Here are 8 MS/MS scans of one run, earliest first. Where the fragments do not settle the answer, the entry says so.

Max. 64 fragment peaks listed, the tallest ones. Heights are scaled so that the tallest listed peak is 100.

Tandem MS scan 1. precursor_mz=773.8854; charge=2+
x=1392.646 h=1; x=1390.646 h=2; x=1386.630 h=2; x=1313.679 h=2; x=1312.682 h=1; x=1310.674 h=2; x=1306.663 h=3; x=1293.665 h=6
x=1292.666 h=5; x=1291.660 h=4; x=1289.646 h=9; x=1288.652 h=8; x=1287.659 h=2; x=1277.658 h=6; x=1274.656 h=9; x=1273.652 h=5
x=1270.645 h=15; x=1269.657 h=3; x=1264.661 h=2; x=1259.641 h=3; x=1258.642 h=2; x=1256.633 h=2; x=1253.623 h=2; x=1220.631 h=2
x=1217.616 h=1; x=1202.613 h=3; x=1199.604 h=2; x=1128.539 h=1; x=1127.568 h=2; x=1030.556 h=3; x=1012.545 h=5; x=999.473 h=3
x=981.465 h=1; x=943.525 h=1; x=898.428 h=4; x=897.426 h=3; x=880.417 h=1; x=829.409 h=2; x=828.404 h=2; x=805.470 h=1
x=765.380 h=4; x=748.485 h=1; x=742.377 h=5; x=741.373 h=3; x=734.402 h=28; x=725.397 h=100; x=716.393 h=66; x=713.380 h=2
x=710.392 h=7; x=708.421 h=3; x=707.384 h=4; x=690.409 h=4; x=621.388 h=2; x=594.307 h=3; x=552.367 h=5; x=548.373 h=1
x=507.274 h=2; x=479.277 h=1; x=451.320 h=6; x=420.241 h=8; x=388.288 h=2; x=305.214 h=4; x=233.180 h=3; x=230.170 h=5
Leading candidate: [+304.2071]-DSSFSS[+79.9663]TK[+304.2071], 0.85
Mods: a TMTpro tag on the N-terminus, phosphorylation on S6 and a TMTpro tag on K8 | Calculated monoisotopic mass: 1545.7573 Da | Error: -0.7 ppm | Intensity explained: 11% | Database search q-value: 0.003
Assignments: 451.32 [y1 +K[+304.2071]] | 552.37 [y2 +T] | 420.24 [b1 +[+304.2071]-D] | 507.27 [b2 +S] | 594.31 [b3 +S] | 741.37 [b4 +F] | 828.40 [b5 +S] | 621.39 [y3-H3PO4] | 708.42 [y4-H3PO4] | 897.43 [b6-H3PO4] | 479.28 [a2] | 713.38 [a4] | 305.21 [intact tag]

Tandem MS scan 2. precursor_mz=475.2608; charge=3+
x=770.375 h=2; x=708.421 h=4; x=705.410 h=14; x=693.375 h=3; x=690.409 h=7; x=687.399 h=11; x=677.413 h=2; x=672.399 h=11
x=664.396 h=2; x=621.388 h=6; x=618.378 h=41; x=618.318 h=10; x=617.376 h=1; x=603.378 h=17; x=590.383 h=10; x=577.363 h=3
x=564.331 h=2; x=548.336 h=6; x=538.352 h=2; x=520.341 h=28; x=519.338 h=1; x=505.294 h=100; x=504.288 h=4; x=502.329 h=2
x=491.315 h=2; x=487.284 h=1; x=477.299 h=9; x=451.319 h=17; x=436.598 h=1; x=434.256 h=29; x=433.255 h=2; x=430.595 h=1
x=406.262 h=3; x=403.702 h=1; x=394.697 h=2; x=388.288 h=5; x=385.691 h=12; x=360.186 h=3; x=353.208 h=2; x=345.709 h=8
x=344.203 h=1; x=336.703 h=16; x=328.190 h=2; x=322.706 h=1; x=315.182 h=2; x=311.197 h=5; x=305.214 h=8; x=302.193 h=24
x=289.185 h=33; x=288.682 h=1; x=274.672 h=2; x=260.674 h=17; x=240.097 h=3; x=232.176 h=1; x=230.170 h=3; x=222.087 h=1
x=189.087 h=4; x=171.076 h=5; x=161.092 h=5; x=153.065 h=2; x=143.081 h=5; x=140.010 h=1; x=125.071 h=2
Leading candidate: [+304.2071]-EAISTS[+79.9663]K[+304.2071], 0.99
Mods: a TMTpro tag on the N-terminus, phosphorylation on S6 and a TMTpro tag on K7 | Calculated monoisotopic mass: 1422.7617 Da | Error: -0.8 ppm | Intensity explained: 63% | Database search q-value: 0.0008
Assignments: 451.32 [y1 +K[+304.2071]] | 618.32 [y2 +S[+79.9663]] | 360.19 [y3^2 +T] | 403.70 [y4^2 +S] | 434.26 [b1 +[+304.2071]-E] | 505.29 [b2 +A] | 618.38 [b3 +I] | 705.41 [b4 +S] | 520.34 [y2-H3PO4] | 260.67 [y2-H3PO4^2] | 621.39 [y3-H3PO4] | 311.20 [y3-H3PO4^2] | 708.42 [y4-H3PO4] | 394.70 [y4-H2O^2] | 487.28 [b2-H2O] | 687.40 [b4-H2O] | 406.26 [a1] | 477.30 [a2] | 590.38 [a3] | 677.41 [a4] | 161.09 [int. ST-CO] | 171.08 [int. ST-H2O] | 189.09 [int. ST] | 305.21 [intact tag]

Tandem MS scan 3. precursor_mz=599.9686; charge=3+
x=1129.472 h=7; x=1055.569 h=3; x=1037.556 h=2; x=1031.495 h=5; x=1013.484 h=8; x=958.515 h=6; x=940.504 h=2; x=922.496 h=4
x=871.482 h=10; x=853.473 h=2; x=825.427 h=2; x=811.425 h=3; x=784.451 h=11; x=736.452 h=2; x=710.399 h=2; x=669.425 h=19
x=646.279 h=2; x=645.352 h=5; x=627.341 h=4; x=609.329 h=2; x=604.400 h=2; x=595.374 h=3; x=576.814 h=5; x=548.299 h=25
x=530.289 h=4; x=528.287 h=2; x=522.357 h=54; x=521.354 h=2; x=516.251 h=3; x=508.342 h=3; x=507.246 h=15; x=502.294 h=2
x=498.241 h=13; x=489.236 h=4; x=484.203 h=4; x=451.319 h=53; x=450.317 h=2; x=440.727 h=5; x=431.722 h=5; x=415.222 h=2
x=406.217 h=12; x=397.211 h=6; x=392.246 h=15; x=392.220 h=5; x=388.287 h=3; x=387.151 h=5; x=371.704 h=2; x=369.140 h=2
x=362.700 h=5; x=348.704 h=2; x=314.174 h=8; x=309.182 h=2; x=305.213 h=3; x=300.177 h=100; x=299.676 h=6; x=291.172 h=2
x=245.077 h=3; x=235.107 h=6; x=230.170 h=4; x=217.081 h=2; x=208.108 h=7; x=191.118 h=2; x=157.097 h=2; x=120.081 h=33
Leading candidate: [+304.2071]-SSS[+79.9663]PPSSDFAK[+304.2071], 0.80; or [+304.2071]-SS[+79.9663]SPPSSDFAK[+304.2071], 0.20
Assignments, taking the likeliest candidate: 451.32 [y1 +K[+304.2071]] | 522.36 [y2 +A] | 669.43 [y3 +F] | 784.45 [y4 +D] | 871.48 [y5 +S] | 958.52 [y6 +S] | 1055.57 [y7 +P] | 528.29 [y7^2] | 576.81 [y8^2 +P] | 392.25 [b1 +[+304.2071]-S] | 646.28 [b3 +SS[+79.9663]] | 1129.47 [b8] | 853.47 [y5-H2O] | 940.50 [y6-H2O] | 1037.56 [y7-H2O] | 548.30 [b3-H3PO4] | 645.35 [b4-H3PO4] | 1031.50 [b8-H3PO4] | 387.15 [int. PSSD] | 484.20 [int. PPSSD] | 120.08 [imm F] | 305.21 [intact tag]

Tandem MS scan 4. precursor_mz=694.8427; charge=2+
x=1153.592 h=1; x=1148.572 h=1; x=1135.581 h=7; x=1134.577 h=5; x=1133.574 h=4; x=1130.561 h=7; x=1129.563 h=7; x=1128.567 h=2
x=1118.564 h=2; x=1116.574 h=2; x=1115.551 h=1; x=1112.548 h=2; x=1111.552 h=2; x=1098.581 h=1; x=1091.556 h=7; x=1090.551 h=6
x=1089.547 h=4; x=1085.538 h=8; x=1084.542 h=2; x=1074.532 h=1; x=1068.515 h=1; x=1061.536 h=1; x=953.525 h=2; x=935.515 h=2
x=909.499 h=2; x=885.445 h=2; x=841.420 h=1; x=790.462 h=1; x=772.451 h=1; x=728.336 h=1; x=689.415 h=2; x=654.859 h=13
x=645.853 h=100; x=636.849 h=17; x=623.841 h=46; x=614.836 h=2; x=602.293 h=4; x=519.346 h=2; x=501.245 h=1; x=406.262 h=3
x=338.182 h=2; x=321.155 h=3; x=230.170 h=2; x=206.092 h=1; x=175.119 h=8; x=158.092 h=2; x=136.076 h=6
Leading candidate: [+304.2071]-TITS[+79.9663]TYYR, 0.70; or [+304.2071]-TIT[+79.9663]STYYR, 0.25
Assignments, taking the likeliest candidate: 175.12 [y1 +R] | 338.18 [y2 +Y] | 501.25 [y3 +Y] | 602.29 [y4 +T] | 406.26 [b1 +[+304.2071]-T] | 519.35 [b2 +I] | 158.09 [y1-NH3] | 321.16 [y2-NH3] | 885.45 [y7-H3PO4] | 689.42 [b4-H3PO4] | 790.46 [b5-H3PO4] | 953.53 [b6-H3PO4] | 645.85 [p-H3PO4^2] | 136.08 [imm Y]

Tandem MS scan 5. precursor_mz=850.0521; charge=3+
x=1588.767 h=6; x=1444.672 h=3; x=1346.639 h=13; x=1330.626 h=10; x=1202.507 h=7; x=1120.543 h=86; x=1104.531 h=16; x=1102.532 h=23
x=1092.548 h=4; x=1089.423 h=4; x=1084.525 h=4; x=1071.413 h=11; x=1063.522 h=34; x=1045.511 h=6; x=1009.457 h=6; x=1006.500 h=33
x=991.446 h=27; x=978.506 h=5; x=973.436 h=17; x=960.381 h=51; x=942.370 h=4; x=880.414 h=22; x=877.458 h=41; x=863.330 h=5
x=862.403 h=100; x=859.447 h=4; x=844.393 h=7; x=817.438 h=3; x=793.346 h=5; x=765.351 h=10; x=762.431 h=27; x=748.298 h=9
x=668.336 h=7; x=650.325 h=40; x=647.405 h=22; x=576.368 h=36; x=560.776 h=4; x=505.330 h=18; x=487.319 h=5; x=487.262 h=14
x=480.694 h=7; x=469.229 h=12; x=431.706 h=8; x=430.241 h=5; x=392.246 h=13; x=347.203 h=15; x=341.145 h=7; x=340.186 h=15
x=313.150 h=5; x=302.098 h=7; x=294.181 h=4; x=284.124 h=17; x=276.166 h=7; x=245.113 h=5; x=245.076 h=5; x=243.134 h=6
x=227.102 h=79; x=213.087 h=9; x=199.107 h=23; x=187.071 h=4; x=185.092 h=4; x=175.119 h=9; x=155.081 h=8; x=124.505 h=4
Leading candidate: [+304.2071]-SLAADDEGGPELEPDYGT[+79.9663]ATR, 0.99
Mods: a TMTpro tag on the N-terminus and phosphorylation on T18 | Calculated monoisotopic mass: 2547.1339 Da | Error: +0.2 ppm | Intensity explained: 91% | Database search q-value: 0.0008
Assignments: 175.12 [y1 +R] | 276.17 [y2 +T] | 347.20 [y3 +A] | 748.30 [y6 +YGT[+79.9663]] | 863.33 [y7 +D] | 960.38 [y8 +P] | 480.69 [y8^2] | 1089.42 [y9 +E] | 1202.51 [y10 +L] | 392.25 [b1 +[+304.2071]-S] | 505.33 [b2 +L] | 576.37 [b3 +A] | 647.41 [b4 +A] | 762.43 [b5 +D] | 877.46 [b6 +D] | 1006.50 [b7 +E] | 1063.52 [b8 +G] | 1120.54 [b9 +G] | 1346.64 [b11 +PE] | 1588.77 [b13 +LE] | 430.24 [y4-H3PO4] | 487.26 [y5-H3PO4] | 650.33 [y6-H3PO4] | 765.35 [y7-H3PO4] | 862.40 [y8-H3PO4] | 942.37 [y8-H2O] | 431.71 [y8-H3PO4^2] | 991.45 [y9-H3PO4] | 1071.41 [y9-H2O] | 1104.53 [y10-H3PO4] | 1330.63 [y12-H3PO4] | 1444.67 [y14-H3PO4] | 487.32 [b2-H2O] | 859.45 [b6-H2O] | 1045.51 [b8-H2O] | 1102.53 [b9-H2O] | 978.51 [a7] | 1092.55 [a9] | 155.08 [int. GP] | 185.09 [int. PD-CO] | 187.07 [int. AD] | 199.11 [int. PE-CO] | 213.09 [int. PD] | 227.10 [int. PE] | 243.13 [int. EL] | 245.08 [int. DE] | 284.12 [int. GPE] | 302.10 [int. ADD] | 340.19 [int. PEL] | 341.15 [int. EGGP] | 469.23 [int. PELE]

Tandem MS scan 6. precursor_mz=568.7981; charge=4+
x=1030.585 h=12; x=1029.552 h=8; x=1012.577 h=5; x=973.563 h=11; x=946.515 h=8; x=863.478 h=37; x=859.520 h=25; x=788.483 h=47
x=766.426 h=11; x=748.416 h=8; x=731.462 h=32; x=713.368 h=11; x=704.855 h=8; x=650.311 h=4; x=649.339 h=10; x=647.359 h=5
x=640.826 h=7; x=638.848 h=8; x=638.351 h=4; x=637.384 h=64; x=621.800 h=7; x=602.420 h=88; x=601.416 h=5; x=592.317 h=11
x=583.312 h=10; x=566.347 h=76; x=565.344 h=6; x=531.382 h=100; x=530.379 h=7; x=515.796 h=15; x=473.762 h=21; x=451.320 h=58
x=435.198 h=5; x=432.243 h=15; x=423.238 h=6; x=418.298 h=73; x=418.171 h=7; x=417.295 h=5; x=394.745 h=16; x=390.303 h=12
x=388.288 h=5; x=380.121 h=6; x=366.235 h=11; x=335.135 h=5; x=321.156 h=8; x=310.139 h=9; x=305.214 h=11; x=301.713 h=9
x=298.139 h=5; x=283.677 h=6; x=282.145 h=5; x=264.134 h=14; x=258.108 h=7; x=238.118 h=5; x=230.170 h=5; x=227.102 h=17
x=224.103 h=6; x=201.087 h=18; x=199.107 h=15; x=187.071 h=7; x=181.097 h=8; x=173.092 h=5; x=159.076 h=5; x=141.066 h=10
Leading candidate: [+304.2071]-IIAEGANGPTT[+79.9663]PEADK[+304.2071], 0.98
Mods: a TMTpro tag on the N-terminus, phosphorylation on T11 and a TMTpro tag on K16 | Calculated monoisotopic mass: 2271.1645 Da | Error: -0.5 ppm | Intensity explained: 78%
Assignments: 451.32 [y1 +K[+304.2071]] | 566.35 [y2 +D] | 283.68 [y2^2] | 637.38 [y3 +A] | 766.43 [y4 +E] | 863.48 [y5 +P] | 432.24 [y5^2] | 621.80 [y8^2 +PTT[+79.9663]] | 650.31 [y9^2 +G] | 418.30 [b1 +[+304.2071]-I] | 531.38 [b2 +I] | 602.42 [b3 +A] | 731.46 [b4 +E] | 788.48 [b5 +G] | 859.52 [b6 +A] | 973.56 [b7 +N] | 1030.59 [b8 +G] | 748.42 [y4-H2O] | 423.24 [y5-H2O^2] | 946.52 [y6-H3PO4] | 473.76 [y6-H3PO4^2] | 1012.58 [b8-H2O] | 390.30 [a1] | 159.08 [int. EG-CO] | 173.09 [int. AE-CO] | 181.10 [int. PT-H2O] | 187.07 [int. EG] | 199.11 [int. PT] | 201.09 [int. AE] | 227.10 [int. PE] | 258.11 [int. AEG] | 298.14 [int. PEA] | 380.12 [int. PTT[+79.9663]] | 305.21 [intact tag]

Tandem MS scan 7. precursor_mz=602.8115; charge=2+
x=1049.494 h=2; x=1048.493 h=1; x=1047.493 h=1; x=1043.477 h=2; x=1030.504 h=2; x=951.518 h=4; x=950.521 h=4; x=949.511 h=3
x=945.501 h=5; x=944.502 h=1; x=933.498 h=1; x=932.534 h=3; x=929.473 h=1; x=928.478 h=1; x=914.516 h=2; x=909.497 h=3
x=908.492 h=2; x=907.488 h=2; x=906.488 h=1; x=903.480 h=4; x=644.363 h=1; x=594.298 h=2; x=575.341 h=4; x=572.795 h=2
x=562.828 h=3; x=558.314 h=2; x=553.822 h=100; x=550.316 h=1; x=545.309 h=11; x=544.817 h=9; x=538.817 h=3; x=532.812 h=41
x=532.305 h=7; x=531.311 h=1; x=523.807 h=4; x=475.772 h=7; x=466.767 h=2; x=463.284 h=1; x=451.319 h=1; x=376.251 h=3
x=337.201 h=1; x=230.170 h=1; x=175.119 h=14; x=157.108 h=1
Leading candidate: [+304.2071]-ASS[+79.9663]PFRR, 0.60
Assignments: 175.12 [y1 +R] | 575.34 [y4 +PFR] | 376.25 [b1 +[+304.2071]-A] | 463.28 [b2 +S] | 1030.50 [b6] | 157.11 [y1-H2O] | 558.31 [y4-NH3] | 644.36 [y5-H3PO4] | 532.31 [b3-H3PO4] | 932.53 [b6-H3PO4] | 466.77 [b6-H3PO4^2] | 553.82 [p-H3PO4^2] | 594.30 [p-NH3^2]

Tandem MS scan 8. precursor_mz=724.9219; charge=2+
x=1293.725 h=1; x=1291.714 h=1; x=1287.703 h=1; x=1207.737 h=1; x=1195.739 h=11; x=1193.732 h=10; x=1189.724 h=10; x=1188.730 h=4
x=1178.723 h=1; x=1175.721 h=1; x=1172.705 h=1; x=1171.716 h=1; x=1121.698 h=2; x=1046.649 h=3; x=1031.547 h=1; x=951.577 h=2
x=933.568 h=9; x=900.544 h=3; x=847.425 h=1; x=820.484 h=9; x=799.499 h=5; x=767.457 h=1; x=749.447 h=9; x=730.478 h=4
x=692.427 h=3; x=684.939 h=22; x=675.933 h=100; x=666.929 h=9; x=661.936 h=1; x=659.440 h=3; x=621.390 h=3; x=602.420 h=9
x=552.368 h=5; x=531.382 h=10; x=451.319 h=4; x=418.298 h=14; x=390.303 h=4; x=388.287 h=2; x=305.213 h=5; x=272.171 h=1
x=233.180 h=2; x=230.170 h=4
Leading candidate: [+304.2071]-LLAGAS[+79.9663]TK[+304.2071], 0.98
Mods: a TMTpro tag on the N-terminus, phosphorylation on S6 and a TMTpro tag on K8 | Calculated monoisotopic mass: 1447.8297 Da | Error: -0.3 ppm | Intensity explained: 68% | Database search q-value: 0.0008
Assignments: 451.32 [y1 +K[+304.2071]] | 552.37 [y2 +T] | 847.43 [y5 +GAS[+79.9663]] | 1031.55 [y7 +LA] | 418.30 [b1 +[+304.2071]-L] | 531.38 [b2 +L] | 602.42 [b3 +A] | 659.44 [b4 +G] | 730.48 [b5 +A] | 621.39 [y3-H3PO4] | 692.43 [y4-H3PO4] | 749.45 [y5-H3PO4] | 820.48 [y6-H3PO4] | 933.57 [y7-H3PO4] | 799.50 [b6-H3PO4] | 900.54 [b7-H3PO4] | 390.30 [a1] | 675.93 [p-H3PO4^2] | 305.21 [intact tag]

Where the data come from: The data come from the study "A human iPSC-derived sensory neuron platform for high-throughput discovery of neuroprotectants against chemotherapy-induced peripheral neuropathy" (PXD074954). Origin (species): Homo sapiens. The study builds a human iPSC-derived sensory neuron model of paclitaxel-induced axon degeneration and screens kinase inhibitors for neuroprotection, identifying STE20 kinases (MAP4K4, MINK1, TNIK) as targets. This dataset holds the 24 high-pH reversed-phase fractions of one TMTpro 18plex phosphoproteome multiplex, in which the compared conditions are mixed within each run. The sample: run type: fraction series; extract: Fe-NTA phosphopeptide enrichment; fraction: 18. Digestion of the proteins employed trypsin. Instrument: Orbitrap Ascend (fragmentation by HCD).